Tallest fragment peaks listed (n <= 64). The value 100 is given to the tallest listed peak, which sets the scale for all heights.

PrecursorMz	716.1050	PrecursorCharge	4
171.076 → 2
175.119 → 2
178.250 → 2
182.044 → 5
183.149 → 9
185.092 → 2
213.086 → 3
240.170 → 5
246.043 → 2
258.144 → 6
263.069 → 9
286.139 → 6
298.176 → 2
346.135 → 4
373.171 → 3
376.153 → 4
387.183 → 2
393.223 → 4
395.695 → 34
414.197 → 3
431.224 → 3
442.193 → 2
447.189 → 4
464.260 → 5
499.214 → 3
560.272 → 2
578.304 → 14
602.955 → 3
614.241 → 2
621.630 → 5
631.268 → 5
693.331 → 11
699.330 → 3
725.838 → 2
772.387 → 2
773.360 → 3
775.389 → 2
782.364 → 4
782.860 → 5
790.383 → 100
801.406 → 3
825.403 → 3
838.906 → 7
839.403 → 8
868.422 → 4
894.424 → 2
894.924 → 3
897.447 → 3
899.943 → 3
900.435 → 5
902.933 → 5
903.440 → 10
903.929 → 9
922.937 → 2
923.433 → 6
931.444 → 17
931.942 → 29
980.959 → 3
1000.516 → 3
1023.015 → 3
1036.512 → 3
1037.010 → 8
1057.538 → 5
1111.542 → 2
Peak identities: y1 +R (175.119) | y3 +AF (393.223) | y4 +A (464.260) | y5 +N (578.304) | y6 +D (693.331) | y7 +P (790.383) | y7²⁺ (395.695) | y9 +PI (1000.516) | y10 +G (1057.538) | b2 +DM(ox) (263.069) | b3 +L (376.153) | b4 +A (447.189) | b5 +L (560.272) | b8 +THV (897.447) | b10 +DV (1111.542) | b14²⁺ (782.364) | b15²⁺ +L (838.906) | b16²⁺ +Q (902.933) | b17²⁺ +G (931.444) | b19²⁺ +PI (1036.512) | y7-NH3 (773.360) | y7-NH3²⁺ (387.183) | b16-NH3²⁺ (894.424) | b17-NH3²⁺ (922.937) | PD-CO internal (185.092) | PD internal (213.086) | b14²⁺ 13C (782.860) | b15²⁺ 13C (839.403) | b16-NH3²⁺ 13C (894.924) | b16²⁺ 13C (903.440) | b17²⁺ 13C (931.942)
Peptide call: DM(ox)LALTHVDVSHNNLQGPIPDNAAFR (0.99)
Formula: C123H193N37O40S
Monoisotopic mass: 2860.3926 Da
Observed mass: 2860.391 Da

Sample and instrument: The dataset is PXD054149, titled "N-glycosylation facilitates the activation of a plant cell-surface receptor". Biological source: Arabidopsis thaliana. The sample: material: seedlings, MIK2-HA gel band; genotype: 35S::MIK2-HA overexpression; time: 2 weeks; medium: 1/2 MS plates; extract: anti-HA immunoprecipitation, in-gel trypsin digest. The sample was digested using trypsin. Spectra were recorded on Orbitrap Fusion Lumos using HCD fragmentation.